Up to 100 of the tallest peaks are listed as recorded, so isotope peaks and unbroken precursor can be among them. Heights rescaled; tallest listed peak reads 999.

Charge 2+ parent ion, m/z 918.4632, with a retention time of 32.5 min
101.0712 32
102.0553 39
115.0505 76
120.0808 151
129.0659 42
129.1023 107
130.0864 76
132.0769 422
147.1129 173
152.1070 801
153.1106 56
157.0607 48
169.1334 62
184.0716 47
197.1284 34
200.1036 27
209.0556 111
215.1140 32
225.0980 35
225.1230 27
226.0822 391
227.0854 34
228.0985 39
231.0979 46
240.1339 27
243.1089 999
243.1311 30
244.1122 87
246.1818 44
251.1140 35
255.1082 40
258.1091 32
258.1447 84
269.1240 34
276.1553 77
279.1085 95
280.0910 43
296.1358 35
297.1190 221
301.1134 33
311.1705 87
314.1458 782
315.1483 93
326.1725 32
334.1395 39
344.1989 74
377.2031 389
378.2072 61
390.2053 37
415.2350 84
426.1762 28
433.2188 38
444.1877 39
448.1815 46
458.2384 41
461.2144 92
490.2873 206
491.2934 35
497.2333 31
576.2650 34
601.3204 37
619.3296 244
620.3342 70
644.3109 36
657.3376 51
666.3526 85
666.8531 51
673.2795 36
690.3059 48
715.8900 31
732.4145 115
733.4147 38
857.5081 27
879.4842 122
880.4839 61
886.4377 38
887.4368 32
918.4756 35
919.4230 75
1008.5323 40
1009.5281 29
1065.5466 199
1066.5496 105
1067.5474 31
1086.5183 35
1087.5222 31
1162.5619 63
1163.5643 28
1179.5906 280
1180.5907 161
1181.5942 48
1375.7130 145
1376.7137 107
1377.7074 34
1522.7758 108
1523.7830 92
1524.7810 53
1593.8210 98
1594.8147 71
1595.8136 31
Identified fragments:
- 147.1129: y1 +K
- 276.1553: y2 +E
- 377.2031: y3 +T
- 490.2873: y4 +I
- 619.3296: y5 +E
- 732.4145: y6 +I
- 879.4842: y7 +F
- 1008.5323: y8 +E
- 1065.5466: y9 +G
- 1179.5906: y10 +N
- 1375.7130: y11 +K(cr)
- 1522.7758: y12 +F
- 1593.8210: y13 +A
- 243.1089: b2 +NQ
- 314.1458: b3 +A
- 461.2144: b4 +F
- 657.3376: b5 +K(cr)
- 129.1023: y1-18
- 130.0864: y1-17
- 258.1447: y2-18
- 601.3204: y5-18
- 1162.5619: y10-17
- 225.0980: b2-18
- 226.0822: b2-17
- 296.1358: b3-18
- 297.1190: b3-17
- 444.1877: b4-17
- 215.1140: a2
- 433.2188: a4
- 200.1036: int. QA
- 231.0979: int. TE
- 301.1134: int. NGE
- 311.1705: int. K(cr)N
- 334.1395: int. GEF
- 344.1989: int. FK(cr)
- 390.2053: int. EFI
- 415.2350: int. AFK(cr)
- 448.1815: int. NGEF
- 458.2384: int. FK(cr)N
- 497.2333: int. K(cr)NGE
- 101.0712: imm. Q
- 102.0553: imm. E
- 120.0808: imm. F
- 227.0854: b2-17+i
- 244.1122: b2+i
- 315.1483: b3+i
- 378.2072: y3+i
- 491.2934: y4+i
- 620.3342: y5+i
- 733.4147: y6+i
- 880.4839: y7+i
- 1009.5281: y8+i
- 1066.5496: y9+i
- 1067.5474: y9+2i
- 1163.5643: y10-17+i
- 1180.5907: y10+i
- 1181.5942: y10+2i
- 1376.7137: y11+i
- 1377.7074: y11+2i
- 1523.7830: y12+i
- 1524.7810: y12+2i
- 1594.8147: y13+i
- 1595.8136: y13+2i
Top hit: NQAFK(cr)NGEFIEITEK
Chance of being right: 99%
Modifications: crotonylation on K5
Molecular formula: C83H126N20O27
Mass error: +0.9 ppm
Bond coverage: 13 of 14
Protein match: Alkyl hydroperoxide reductase C (ahpC, P0AE10)
Position in protein: 13-27
Organism: Escherichia coli
Measured neutral mass: 1834.912 Da

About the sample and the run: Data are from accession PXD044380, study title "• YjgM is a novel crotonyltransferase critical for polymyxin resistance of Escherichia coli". Organism: Escherichia coli. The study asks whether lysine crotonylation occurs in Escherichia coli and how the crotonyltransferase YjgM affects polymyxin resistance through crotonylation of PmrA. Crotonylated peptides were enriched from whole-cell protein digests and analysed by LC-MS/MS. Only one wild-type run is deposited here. Sample details: material: whole-cell protein; genotype: wild type; extract: crotonyl-lysine peptide enrichment. Peptides were produced with trypsin as the protease. Recorded with HCD fragmentation (instrument: Q Exactive).